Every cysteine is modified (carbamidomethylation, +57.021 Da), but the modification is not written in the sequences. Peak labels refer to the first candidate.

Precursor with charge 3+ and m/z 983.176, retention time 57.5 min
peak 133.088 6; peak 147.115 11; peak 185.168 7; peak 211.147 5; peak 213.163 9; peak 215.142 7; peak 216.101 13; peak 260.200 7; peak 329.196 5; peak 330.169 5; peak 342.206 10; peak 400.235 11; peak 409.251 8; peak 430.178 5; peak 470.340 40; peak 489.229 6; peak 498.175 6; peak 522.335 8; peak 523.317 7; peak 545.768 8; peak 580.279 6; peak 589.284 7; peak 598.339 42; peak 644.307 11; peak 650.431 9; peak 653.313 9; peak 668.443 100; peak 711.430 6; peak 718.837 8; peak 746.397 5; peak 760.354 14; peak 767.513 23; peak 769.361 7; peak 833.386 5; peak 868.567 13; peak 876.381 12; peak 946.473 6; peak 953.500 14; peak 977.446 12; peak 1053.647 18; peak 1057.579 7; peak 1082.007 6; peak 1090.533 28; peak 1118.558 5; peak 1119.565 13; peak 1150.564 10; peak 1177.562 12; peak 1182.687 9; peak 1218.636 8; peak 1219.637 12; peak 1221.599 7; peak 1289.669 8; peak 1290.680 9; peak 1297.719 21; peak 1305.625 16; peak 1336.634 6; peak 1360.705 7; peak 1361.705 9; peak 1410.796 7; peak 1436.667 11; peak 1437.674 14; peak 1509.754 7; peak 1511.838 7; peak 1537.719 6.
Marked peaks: 668.443: y6, 470.340: y4, 1090.533: b9, 767.513: y7, 1297.719: y12, 1053.647: y10, 1305.625: b11, 760.354: b13-H2O++, 1437.674: b12 13C, 216.101: int(SQ), 868.567: y8, 1177.562: b10, 977.446: b8, 147.115: y1, 644.307: b11-H2O++, 1436.667: b12, 1182.687: y11, 653.313: b11++, 650.431: y6-H2O, 545.768: b9++, 522.335: int(PTPLI), 718.837: b12++, 409.251: int(PTPL), 1410.796: y13, 260.200: y2, 769.361: b13++, 215.142: int(TL), 1511.838: y14, 589.284: b10++, 1082.007: b19-H2O++, 580.279: b10-H2O++, 1537.719: b13, 489.229: b8++, 330.169: int(DTL), 211.147: int(PL)
Plausible peptides:
#1 AQERFEDTLSQMTLDEANTVPTPLIK, very strong, 99%
Modifications: none | Calculated monoisotopic mass: 2946.4645 Da | Share of listed intensity explained: 65% | Cleavages seen: 15 of 25 | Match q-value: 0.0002 | Precursor neutral mass: 2946.506 Da | Order taken from the database: A1-T8, A17-N18, P21-T22, P23-L24

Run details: Protease for the digest: trypsin. Run on Q Exactive HF-X, fragmented with HCD.